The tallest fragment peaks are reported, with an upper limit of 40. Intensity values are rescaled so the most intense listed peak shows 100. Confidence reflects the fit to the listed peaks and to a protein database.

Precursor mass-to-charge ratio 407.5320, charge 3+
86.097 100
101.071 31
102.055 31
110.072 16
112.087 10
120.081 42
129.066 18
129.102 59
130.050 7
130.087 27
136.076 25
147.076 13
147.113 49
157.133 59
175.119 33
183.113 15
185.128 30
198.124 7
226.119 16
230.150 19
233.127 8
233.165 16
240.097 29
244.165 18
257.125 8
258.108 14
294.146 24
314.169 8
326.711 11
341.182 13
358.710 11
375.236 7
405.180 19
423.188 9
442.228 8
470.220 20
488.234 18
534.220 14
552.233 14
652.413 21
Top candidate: ALEQQVEEM[+15.9949]K
Probability: 99%
PTMs: oxidation on M9 | Elemental formula: C50H85N13O20S | Calculated mass: 1219.5755 Da | Precursor mass error: -1.0 ppm | Backbone bonds with an ion: 7 of 9 | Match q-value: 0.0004 | Protein match: Myosin-9 (MYH9, P35579) | Residues: 1529-1538 | Taxon: Homo sapiens | Order taken from the database: A1-L2, Q5-V6
Ions assigned:
86.10  L/I immonium
101.07  Q immonium
102.06  E immonium
129.10  y1-H2O
130.09  y1-NH3
147.11  y1
157.13  a2
185.13  b2
230.15  y2-CH4SO
240.10  int. EQ-H2O
257.13  int. QQ
258.11  int. EQ
294.15  y2
314.17  b3
405.18  y3-H2O
423.19  y3
442.23  b4
488.23  y4-CH4SO
534.22  y4-H2O
552.23  y4

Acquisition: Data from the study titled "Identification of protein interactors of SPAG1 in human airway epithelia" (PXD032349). Organism of origin: Homo sapiens. The protease here was trypsin. The fragmentation method was HCD, and the measurements were made on Q Exactive HF.